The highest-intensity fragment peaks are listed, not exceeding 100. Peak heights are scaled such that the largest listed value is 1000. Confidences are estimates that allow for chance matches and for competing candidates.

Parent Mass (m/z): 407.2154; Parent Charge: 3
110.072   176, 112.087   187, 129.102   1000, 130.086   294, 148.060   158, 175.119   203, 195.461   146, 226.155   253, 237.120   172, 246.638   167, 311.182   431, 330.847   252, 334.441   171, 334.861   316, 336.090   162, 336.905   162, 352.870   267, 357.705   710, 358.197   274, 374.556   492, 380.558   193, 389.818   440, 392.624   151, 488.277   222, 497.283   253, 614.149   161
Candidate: no reliable match
Observed mass: 1218.624 Da

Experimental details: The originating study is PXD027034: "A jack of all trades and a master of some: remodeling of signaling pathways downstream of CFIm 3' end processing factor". The biological source of the sample is Homo sapiens. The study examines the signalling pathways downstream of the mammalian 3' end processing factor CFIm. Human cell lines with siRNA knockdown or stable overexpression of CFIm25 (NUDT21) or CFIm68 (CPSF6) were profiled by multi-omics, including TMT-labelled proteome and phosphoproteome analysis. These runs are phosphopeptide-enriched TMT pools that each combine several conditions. Sample conditions: material: cultured cells (cell line). Spectra were acquired on Q Exactive HF.